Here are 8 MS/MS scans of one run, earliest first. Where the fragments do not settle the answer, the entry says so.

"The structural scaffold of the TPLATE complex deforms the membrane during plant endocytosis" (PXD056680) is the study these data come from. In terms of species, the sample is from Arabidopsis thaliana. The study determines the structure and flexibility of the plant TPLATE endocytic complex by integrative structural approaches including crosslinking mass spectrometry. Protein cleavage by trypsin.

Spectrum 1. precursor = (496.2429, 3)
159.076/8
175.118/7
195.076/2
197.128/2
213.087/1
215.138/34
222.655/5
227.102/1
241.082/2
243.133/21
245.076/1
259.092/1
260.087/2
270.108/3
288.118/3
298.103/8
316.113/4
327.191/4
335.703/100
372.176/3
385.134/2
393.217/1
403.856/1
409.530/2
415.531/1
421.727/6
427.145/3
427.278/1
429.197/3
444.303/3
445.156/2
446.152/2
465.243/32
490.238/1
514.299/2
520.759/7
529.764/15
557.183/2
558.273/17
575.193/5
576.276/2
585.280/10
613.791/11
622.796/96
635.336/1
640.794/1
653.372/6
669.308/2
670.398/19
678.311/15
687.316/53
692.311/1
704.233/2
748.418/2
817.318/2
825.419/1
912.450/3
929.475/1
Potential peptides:
1) LEE[Carbamidomethyl]ESGDPELRR: 0.40
2) LEEE[Carbamidomethyl]SGDPELRR: 0.35
3) something unlisted: 0.25
Annotated peaks for the leading candidate:
159.076/8 [?]
175.118/7 [y1]
195.076/2 [?]
197.128/2 [?]
213.087/1 [internal-DP]
215.138/34 [a2]
222.655/5 [y3^2]
227.102/1 [internal-PE]
241.082/2 [?]
243.133/21 [b2]
245.076/1 [?]
259.092/1 [?]
260.087/2 [internal-SGD]
270.108/3 [internal-GDP]
288.118/3 [internal-EE[Carbamidomethyl]-CO]
298.103/8 [internal-EE[Carbamidomethyl]-H2O]
316.113/4 [internal-EE[Carbamidomethyl]]
327.191/4 [y5-NH3^2]
335.703/100 [y5^2]
372.176/3 [?]
385.134/2 [?]
393.217/1 [y6^2]
403.856/1 [?]
409.530/2 [?]
415.531/1 [y10^3]
421.727/6 [y7^2]
427.145/3 [internal-EE[Carbamidomethyl]E-H2O]
427.278/1 [y3-NH3]
429.197/3 [b3]
444.303/3 [y3]
445.156/2 [internal-EE[Carbamidomethyl]E]
446.152/2 [?]
465.243/32 [y8^2]
490.238/1 [precursor-H2O^3]
514.299/2 [?]
520.759/7 [y9-H2O^2]
529.764/15 [y9^2]
557.183/2 [?]
558.273/17 [?]
575.193/5 [?]
576.276/2 [?]
585.280/10 [?]
613.791/11 [y10-H2O^2]
622.796/96 [y10^2]
635.336/1 [?]
640.794/1 [?]
653.372/6 [y5-NH3]
669.308/2 [?]
670.398/19 [y5]
678.311/15 [y11-H2O^2]
687.316/53 [y11^2]
692.311/1 [?]
704.233/2 [?]
748.418/2 [?]
817.318/2 [b7]
825.419/1 [y7-NH3]
912.450/3 [y8-NH3]
929.475/1 [y8]

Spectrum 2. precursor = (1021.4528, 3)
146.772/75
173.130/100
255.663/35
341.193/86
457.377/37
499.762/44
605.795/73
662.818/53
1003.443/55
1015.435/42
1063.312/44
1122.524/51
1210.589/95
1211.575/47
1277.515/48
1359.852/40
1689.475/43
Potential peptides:
1) TVNYDSHDETDSVSSVNPDNGKDKDHGK as its M+2 isotope: 0.55
2) something unlisted: 0.45
Annotated peaks:
146.772/75 [?]
173.130/100 [a2]
255.663/35 [?]
341.193/86 [y3]
457.377/37 [?]
499.762/44 [y9^2]
605.795/73 [y11^2]
662.818/53 [y12^2]
1003.443/55 [?]
1015.435/42 [?]
1063.312/44 [?]
1122.524/51 [y21^2]
1210.589/95 [y11]
1211.575/47 [?]
1277.515/48 [b11]
1359.852/40 [?]
1689.475/43 [?]

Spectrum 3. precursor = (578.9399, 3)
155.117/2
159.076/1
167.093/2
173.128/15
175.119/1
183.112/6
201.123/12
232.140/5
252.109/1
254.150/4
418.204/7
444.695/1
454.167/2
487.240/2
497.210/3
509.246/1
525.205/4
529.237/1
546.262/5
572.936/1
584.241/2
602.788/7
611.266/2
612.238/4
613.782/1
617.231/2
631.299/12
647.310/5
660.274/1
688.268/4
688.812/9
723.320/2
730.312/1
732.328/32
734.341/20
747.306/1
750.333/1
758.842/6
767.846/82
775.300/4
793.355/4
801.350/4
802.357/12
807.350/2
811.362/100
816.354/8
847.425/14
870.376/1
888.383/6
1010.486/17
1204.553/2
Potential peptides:
1) LSASDGH[Carbamidomethyl]YISTQGEGR: 0.75
2) something unlisted: 0.25
Annotated peaks:
155.117/2 [?]
159.076/1 [internal-SA]
167.093/2 [?]
173.128/15 [a2]
175.119/1 [y1]
183.112/6 [b2-H2O]
201.123/12 [b2]
232.140/5 [y2]
252.109/1 [internal-GH[Carbamidomethyl]]
254.150/4 [b3-H2O]
418.204/7 [y4]
444.695/1 [b8^2]
454.167/2 [internal-SDGH[Carbamidomethyl]]
487.240/2 [?]
497.210/3 [?]
509.246/1 [?]
525.205/4 [?]
529.237/1 [y5-NH3]
546.262/5 [y5]
572.936/1 [precursor-H2O^3]
584.241/2 [?]
602.788/7 [y10^2]
611.266/2 [?]
612.238/4 [?]
613.782/1 [?]
617.231/2 [?]
631.299/12 [y11^2]
647.310/5 [y6]
660.274/1 [?]
688.268/4 [?]
688.812/9 [y12^2]
723.320/2 [y13-H2O^2]
730.312/1 [?]
732.328/32 [y13^2]
734.341/20 [y7]
747.306/1 [?]
750.333/1 [?]
758.842/6 [y14-H2O^2]
767.846/82 [y14^2]
775.300/4 [?]
793.355/4 [?]
801.350/4 [?]
802.357/12 [y15-H2O^2]
807.350/2 [?]
811.362/100 [y15^2]
816.354/8 [?]
847.425/14 [y8]
870.376/1 [b8-H2O]
888.383/6 [b8]
1010.486/17 [y9]
1204.553/2 [?]

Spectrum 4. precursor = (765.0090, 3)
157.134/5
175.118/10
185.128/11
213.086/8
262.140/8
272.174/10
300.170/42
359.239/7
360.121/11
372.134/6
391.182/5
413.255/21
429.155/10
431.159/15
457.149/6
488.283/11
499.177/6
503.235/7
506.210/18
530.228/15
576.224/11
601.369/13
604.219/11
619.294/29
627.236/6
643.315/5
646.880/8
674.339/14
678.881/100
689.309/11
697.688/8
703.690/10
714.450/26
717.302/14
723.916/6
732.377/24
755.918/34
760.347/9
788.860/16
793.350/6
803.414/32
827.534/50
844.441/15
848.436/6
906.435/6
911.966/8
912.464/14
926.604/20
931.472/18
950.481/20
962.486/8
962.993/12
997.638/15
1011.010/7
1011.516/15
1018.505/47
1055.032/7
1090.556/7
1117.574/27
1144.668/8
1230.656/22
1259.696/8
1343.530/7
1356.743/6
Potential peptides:
1) GC[Carbamidomethyl]D[Dehydrated]AAFIGPNDDQFAILDEDK: 0.85
2) something unlisted: 0.15
Annotated peaks:
157.134/5 [?]
175.118/10 [?]
185.128/11 [?]
213.086/8 [?]
262.140/8 [y2]
272.174/10 [?]
300.170/42 [?]
359.239/7 [?]
360.121/11 [?]
372.134/6 [?]
391.182/5 [y3]
413.255/21 [?]
429.155/10 [a5]
431.159/15 [?]
457.149/6 [b5]
488.283/11 [?]
499.177/6 [?]
503.235/7 [?]
506.210/18 [y4]
530.228/15 [?]
576.224/11 [a6]
601.369/13 [?]
604.219/11 [b6]
619.294/29 [y5]
627.236/6 [?]
643.315/5 [?]
646.880/8 [?]
674.339/14 [?]
678.881/100 [?]
689.309/11 [a7]
697.688/8 [?]
703.690/10 [?]
714.450/26 [?]
717.302/14 [b7]
723.916/6 [?]
732.377/24 [y6]
755.918/34 [?]
760.347/9 [y13^2]
788.860/16 [y14^2]
793.350/6 [?]
803.414/32 [y7]
827.534/50 [?]
844.441/15 [?]
848.436/6 [?]
906.435/6 [?]
911.966/8 [?]
912.464/14 [?]
926.604/20 [?]
931.472/18 [?]
950.481/20 [y8]
962.486/8 [?]
962.993/12 [?]
997.638/15 [?]
1011.010/7 [?]
1011.516/15 [?]
1018.505/47 [?]
1055.032/7 [?]
1090.556/7 [?]
1117.574/27 [?]
1144.668/8 [?]
1230.656/22 [?]
1259.696/8 [?]
1343.530/7 [b13]
1356.743/6 [?]

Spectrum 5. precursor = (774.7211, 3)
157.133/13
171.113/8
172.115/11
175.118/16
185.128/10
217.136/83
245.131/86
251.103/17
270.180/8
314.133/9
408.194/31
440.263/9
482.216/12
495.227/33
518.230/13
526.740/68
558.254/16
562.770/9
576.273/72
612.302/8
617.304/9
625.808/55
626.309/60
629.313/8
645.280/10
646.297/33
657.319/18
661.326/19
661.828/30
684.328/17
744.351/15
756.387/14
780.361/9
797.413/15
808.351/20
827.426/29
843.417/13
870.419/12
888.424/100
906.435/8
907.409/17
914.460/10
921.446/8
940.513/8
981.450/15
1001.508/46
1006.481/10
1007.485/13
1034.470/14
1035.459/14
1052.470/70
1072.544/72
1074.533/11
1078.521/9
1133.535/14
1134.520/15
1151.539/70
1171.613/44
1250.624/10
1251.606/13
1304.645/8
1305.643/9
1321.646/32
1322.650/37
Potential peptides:
1) MLYSPTSSNAVVAILED[Dehydrated]C[Carbamidomethyl]TIR: 0.70
2) MLYSPTSSNAVVAILEDC[Carbamidomethyl]T[Dehydrated]IR: 0.20
Annotated peaks for the leading candidate:
157.133/13 [internal-AI-CO]
171.113/8 [internal-AV]
172.115/11 [?]
175.118/16 [y1]
185.128/10 [internal-AI]
217.136/83 [a2]
245.131/86 [b2]
251.103/17 [internal-YS]
270.180/8 [internal-AVV]
314.133/9 [?]
408.194/31 [b3]
440.263/9 [?]
482.216/12 [?]
495.227/33 [b4]
518.230/13 [?]
526.740/68 [?]
558.254/16 [internal-PTSSNA]
562.770/9 [?]
576.273/72 [?]
612.302/8 [?]
617.304/9 [?]
625.808/55 [?]
626.309/60 [?]
629.313/8 [?]
645.280/10 [?]
646.297/33 [y5]
657.319/18 [?]
661.326/19 [?]
661.828/30 [?]
684.328/17 [?]
744.351/15 [?]
756.387/14 [?]
780.361/9 [b7]
797.413/15 [?]
808.351/20 [?]
827.426/29 [?]
843.417/13 [?]
870.419/12 [y7-H2O]
888.424/100 [y7]
906.435/8 [?]
907.409/17 [?]
914.460/10 [y17^2]
921.446/8 [?]
940.513/8 [?]
981.450/15 [?]
1001.508/46 [y8]
1006.481/10 [?]
1007.485/13 [?]
1034.470/14 [?]
1035.459/14 [?]
1052.470/70 [b10]
1072.544/72 [y9]
1074.533/11 [?]
1078.521/9 [?]
1133.535/14 [b11-H2O]
1134.520/15 [b11-NH3]
1151.539/70 [b11]
1171.613/44 [y10]
1250.624/10 [?]
1251.606/13 [?]
1304.645/8 [?]
1305.643/9 [?]
1321.646/32 [b13]
1322.650/37 [b13 isotope]

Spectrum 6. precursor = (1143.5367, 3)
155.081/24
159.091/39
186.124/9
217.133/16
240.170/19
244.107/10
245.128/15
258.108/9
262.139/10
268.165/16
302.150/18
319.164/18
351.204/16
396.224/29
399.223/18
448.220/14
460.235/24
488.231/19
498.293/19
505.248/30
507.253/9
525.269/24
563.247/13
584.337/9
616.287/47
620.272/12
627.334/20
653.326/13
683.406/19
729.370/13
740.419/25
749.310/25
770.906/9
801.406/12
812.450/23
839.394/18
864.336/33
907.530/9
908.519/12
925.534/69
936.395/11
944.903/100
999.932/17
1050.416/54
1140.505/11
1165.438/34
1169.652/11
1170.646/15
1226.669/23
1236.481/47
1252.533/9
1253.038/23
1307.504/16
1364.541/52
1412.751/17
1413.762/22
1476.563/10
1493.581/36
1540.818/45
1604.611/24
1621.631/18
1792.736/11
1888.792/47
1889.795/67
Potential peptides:
1) GKPTSLVELPFGWQPGIQEGAADWDE[Carbamidomethyl]DWDK: 0.60
2) GKPTSLVELPFGWQPGIQEGAADWDED[Carbamidomethyl]WDK: 0.10
3) something unlisted: 0.30
Annotated peaks for the leading candidate:
155.081/24 [internal-PG]
159.091/39 [imm W]
186.124/9 [b2]
217.133/16 [internal-PF-CO]
240.170/19 [?]
244.107/10 [internal-GW]
245.128/15 [internal-PF]
258.108/9 [internal-QE]
262.139/10 [y2]
268.165/16 [internal-PGI]
302.150/18 [internal-PFG]
319.164/18 [?]
351.204/16 [?]
396.224/29 [internal-QPGI]
399.223/18 [internal-PTSL]
448.220/14 [y3]
460.235/24 [?]
488.231/19 [internal-PFGW]
498.293/19 [internal-PTSLV]
505.248/30 [?]
507.253/9 [?]
525.269/24 [internal-PGIQE]
563.247/13 [y4]
584.337/9 [b6]
616.287/47 [internal-PFGWQ]
620.272/12 [?]
627.334/20 [internal-PTSLVE]
653.326/13 [?]
683.406/19 [b7]
729.370/13 [?]
740.419/25 [?]
749.310/25 [y5]
770.906/9 [b14^2]
801.406/12 [?]
812.450/23 [b8]
839.394/18 [?]
864.336/33 [y6]
907.530/9 [b9-H2O]
908.519/12 [b9-NH3]
925.534/69 [b9]
936.395/11 [y16-NH3^2]
944.903/100 [y16^2]
999.932/17 [y17-H2O^2]
1050.416/54 [y7]
1140.505/11 [?]
1165.438/34 [y8]
1169.652/11 [b11]
1170.646/15 [b11 isotope]
1226.669/23 [b12]
1236.481/47 [y9]
1252.533/9 [y21^2]
1253.038/23 [y21^2 isotope]
1307.504/16 [y10]
1364.541/52 [y11]
1412.751/17 [b13]
1413.762/22 [b13 isotope]
1476.563/10 [y12-NH3]
1493.581/36 [y12]
1540.818/45 [b14]
1604.611/24 [y13-NH3]
1621.631/18 [y13]
1792.736/11 [?]
1888.792/47 [y16]
1889.795/67 [y16 isotope]

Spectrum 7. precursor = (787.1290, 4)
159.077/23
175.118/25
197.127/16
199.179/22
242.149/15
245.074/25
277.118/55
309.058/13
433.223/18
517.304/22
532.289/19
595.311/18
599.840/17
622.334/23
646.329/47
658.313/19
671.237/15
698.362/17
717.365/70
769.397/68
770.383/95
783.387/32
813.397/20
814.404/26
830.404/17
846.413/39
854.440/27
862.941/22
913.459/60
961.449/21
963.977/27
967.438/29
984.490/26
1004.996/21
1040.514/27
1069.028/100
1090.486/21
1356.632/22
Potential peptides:
1) RFEVNAEDEETTVETILEE[Carbamidomethyl]ATQEIHR: 0.50
2) RFEVNAEDEETTVETILEEATQEIH[Carbamidomethyl]R: 0.15
3) something unlisted: 0.35
Annotated peaks for the leading candidate:
159.077/23 [?]
175.118/25 [y1]
197.127/16 [?]
199.179/22 [?]
242.149/15 [?]
245.074/25 [?]
277.118/55 [?]
309.058/13 [?]
433.223/18 [b3]
517.304/22 [?]
532.289/19 [b4]
595.311/18 [?]
599.840/17 [?]
622.334/23 [?]
646.329/47 [b5]
658.313/19 [?]
671.237/15 [?]
698.362/17 [y11^2]
717.365/70 [b6]
769.397/68 [?]
770.383/95 [?]
783.387/32 [?]
813.397/20 [y13^2]
814.404/26 [?]
830.404/17 [?]
846.413/39 [b7]
854.440/27 [y7]
862.941/22 [y14^2]
913.459/60 [y15^2]
961.449/21 [b8]
963.977/27 [y16^2]
967.438/29 [?]
984.490/26 [?]
1004.996/21 [?]
1040.514/27 [y8]
1069.028/100 [?]
1090.486/21 [b9]
1356.632/22 [?]

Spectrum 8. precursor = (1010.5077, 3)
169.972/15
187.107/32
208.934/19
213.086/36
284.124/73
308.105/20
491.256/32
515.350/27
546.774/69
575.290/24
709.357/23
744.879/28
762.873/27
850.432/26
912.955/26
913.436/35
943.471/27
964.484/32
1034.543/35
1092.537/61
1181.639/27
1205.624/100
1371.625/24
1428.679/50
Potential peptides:
1) TGLAHLEQNQLPDALSC[Carbamidomethyl]FDE[Carbamidomethyl]AFLALAK: 0.25
2) TGLAHLEQNQLPDALSC[Carbamidomethyl]FD[Carbamidomethyl]EAFLALAK: 0.15
3) something unlisted: 0.60
Annotated peaks for the leading candidate:
169.972/15 [?]
187.107/32 [?]
208.934/19 [?]
213.086/36 [internal-PD]
284.124/73 [internal-PDA]
308.105/20 [internal-C[Carbamidomethyl]F]
491.256/32 [?]
515.350/27 [y5]
546.774/69 [b10^2]
575.290/24 [?]
709.357/23 [b13^2]
744.879/28 [b14^2]
762.873/27 [y13-NH3^2]
850.432/26 [b8]
912.955/26 [y16^2]
913.436/35 [?]
943.471/27 [?]
964.484/32 [b9]
1034.543/35 [y9]
1092.537/61 [b10]
1181.639/27 [y10]
1205.624/100 [b11]
1371.625/24 [?]
1428.679/50 [y12]